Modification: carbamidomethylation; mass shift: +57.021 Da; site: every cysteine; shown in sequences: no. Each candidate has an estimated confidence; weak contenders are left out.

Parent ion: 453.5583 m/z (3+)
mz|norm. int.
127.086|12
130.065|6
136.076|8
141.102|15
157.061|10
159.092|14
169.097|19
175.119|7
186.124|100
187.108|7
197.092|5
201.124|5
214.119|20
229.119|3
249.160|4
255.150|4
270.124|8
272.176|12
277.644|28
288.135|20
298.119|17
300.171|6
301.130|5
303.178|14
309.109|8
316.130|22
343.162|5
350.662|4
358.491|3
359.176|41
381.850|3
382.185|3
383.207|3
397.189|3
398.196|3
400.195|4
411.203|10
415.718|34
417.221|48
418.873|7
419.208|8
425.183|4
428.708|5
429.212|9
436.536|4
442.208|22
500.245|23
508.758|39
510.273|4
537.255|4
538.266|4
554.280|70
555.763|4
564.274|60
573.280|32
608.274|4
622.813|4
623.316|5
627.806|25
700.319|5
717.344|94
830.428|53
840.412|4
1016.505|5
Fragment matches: 175.119: y1, 303.178: y3, 417.221: y4, 554.280: y5, 277.644: y5 2+, 717.344: y6, 359.176: y6 2+, 830.428: y7, 415.718: y7 2+, 1016.505: y8, 508.758: y8 2+, 573.280: y9 2+, 622.813: y10 2+, 214.119: b2, 343.162: b3, 400.195: y4-NH3, 537.255: y5-NH3, 700.319: y6-NH3, 350.662: y6-NH3 2+, 500.245: y8-NH3 2+, 564.274: y9-H2O 2+, 197.092: b2-NH3, 186.124: a2, 201.124: internal VE-CO, 229.119: internal VE, 272.176: internal WL-CO, 288.135: internal EW-CO, 298.119: internal EW-H2O, 300.171: internal WL, 301.130: internal YH, 316.130: internal EW, 411.203: internal EWL-H2O, 429.212: internal EWL, 136.076: imm(Y), 159.092: imm(W), 623.316: y10 2+ iso1
Proposed sequence: NVEWLYHNGAR (0.99)
Modifications: none
Mass error: +0.2 ppm
Share of listed intensity explained: 80%
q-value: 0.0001
Protein: p-aminobenzoate N-oxygenase AurF (FEAC_14740, A0A0D8FUP8)
Position in protein: 150-160
Organism: Ferrimicrobium acidiphilum
Measured neutral mass: 1357.653 Da
Stretches of unproven order: G9-A10

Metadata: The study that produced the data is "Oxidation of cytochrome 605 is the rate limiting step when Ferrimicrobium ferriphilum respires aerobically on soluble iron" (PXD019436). Organism of origin: Ferrimicrobium acidiphilum DSM 19497. Experimental condition: run type: fraction series; strain: DSM 19497; material: cells; fraction: basic reverse phase fraction 10. Proteins were subjected to digestion with trypsin. The spectra come from Orbitrap Fusion, and fragmentation was by HCD.